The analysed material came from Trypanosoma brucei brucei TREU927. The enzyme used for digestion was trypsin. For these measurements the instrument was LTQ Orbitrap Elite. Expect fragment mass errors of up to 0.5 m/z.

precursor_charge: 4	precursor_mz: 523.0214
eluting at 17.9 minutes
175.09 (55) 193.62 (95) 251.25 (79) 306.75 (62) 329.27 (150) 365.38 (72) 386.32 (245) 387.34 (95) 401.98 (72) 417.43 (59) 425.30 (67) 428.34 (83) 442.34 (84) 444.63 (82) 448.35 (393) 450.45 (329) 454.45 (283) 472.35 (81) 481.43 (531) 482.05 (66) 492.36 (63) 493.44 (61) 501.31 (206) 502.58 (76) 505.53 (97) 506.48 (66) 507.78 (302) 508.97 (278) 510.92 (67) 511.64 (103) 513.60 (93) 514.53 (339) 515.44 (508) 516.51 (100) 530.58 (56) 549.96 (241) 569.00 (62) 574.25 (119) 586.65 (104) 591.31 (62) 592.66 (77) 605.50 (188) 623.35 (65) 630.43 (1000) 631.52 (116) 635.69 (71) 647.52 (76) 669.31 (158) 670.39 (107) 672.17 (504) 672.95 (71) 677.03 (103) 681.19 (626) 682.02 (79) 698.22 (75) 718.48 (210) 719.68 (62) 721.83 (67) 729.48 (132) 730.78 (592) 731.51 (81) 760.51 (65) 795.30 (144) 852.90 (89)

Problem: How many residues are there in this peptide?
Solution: Its length is 19 residues.

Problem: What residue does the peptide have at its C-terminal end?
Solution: R, that is, arginine.

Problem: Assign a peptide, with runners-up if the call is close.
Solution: LGKPAVVDHDNITVEDPNR
Probability correct: 0.99
Other contenders: nothing close

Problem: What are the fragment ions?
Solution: 175.09 y1, 251.25 y4²⁺, 365.38 y6²⁺, 386.32 y3, 450.45 b9-H2O²⁺ or b5-NH3, 454.45 b13³⁺, 472.35 y8²⁺, 501.31 y4, 574.25 b11²⁺, 630.43 y5, 631.52 y5 M+1, 647.52 b7-H2O, 672.17 b13-H2O²⁺, 681.19 b13²⁺, 729.48 y6, 730.78 b14²⁺, 795.30 b15²⁺, 852.90 b16²⁺

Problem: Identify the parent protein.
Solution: Uncharacterized protein (Tb09.160.4750, Q38ET1), residues 132 to 150.